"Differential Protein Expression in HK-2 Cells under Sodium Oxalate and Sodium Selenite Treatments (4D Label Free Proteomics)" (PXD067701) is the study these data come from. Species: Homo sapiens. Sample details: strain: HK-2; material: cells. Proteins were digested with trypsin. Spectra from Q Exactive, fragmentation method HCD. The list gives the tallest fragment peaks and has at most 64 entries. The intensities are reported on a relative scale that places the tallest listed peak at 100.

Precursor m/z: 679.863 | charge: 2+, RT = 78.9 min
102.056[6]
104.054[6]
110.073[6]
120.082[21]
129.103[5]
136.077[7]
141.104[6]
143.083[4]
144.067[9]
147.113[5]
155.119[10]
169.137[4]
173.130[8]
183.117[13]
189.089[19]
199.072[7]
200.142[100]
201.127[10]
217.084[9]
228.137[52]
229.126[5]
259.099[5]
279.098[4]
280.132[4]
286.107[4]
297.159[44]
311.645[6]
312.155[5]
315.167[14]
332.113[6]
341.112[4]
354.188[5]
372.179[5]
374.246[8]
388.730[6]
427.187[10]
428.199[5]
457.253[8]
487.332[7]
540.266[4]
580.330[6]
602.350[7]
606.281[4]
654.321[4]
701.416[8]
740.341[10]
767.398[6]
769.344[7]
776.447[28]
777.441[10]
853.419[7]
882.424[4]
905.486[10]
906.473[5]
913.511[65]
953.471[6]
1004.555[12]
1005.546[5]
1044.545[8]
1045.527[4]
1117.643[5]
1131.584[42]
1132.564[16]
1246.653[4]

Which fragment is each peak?
104.05 -> immonium M, 129.10 -> y1-H2O, 147.11 -> y1, 200.14 -> a2, 228.14 -> b2, 297.16 -> b3-H2O, 312.16 -> int PDV, 315.17 -> b3, 374.25 -> y3, 427.19 -> int PDVD, 428.20 -> b4-H2O, 457.25 -> y8^2, 487.33 -> y4, 540.27 -> int PDVDL, 602.35 -> y5, 701.42 -> y6, 740.34 -> b7-NH3, 913.51 -> y8, 1044.55 -> y9, 1131.58 -> y10

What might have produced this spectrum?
{"NISMPDVDLNLK": "99%"}

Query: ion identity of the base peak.
That peak, m/z 200.142, is a2: the first 2 residues (NI), charge 1+, minus CO.